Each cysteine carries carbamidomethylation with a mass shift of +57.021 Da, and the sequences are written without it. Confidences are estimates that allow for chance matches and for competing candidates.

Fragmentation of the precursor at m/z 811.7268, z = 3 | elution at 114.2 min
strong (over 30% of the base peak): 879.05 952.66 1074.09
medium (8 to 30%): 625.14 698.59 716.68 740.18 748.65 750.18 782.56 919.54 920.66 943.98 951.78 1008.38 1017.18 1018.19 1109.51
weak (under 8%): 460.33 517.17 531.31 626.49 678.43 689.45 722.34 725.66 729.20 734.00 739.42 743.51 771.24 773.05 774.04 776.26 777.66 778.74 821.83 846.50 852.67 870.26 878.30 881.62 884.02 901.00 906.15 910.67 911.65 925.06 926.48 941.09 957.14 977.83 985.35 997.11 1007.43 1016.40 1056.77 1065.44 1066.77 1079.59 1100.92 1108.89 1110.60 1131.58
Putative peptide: DTANEFNM[Oxidation]VFSEIPLRLFHH (very high)
Precursor error: +0.1 ppm; Matched intensity: 12%; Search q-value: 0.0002; Protein: Bifunctional purine biosynthesis protein ade10 (ade10, O74928); Position in protein: 566-585; Order not shown by the fragments: D1-T2, A3-E5, F6-V9, S11-I13, P14-H20
Identified fragments: 698.59 is y11 2+, 1109.51 is y18 2+, 919.54 is y7, 625.14 is y10 2+, 951.78 is y15 2+, 531.31 is b5

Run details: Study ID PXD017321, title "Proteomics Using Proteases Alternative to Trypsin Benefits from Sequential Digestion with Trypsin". The sample was prepared from Schizosaccharomyces pombe OY26. Experimental condition: strain: oy26; material: whole cell lysate; extract: in-gel digest with AspN. Cleaved with Asp-N. Acquisition: CID on LTQ Orbitrap Elite. Low-resolution MS/MS; allow 0.5 m/z on fragment masses.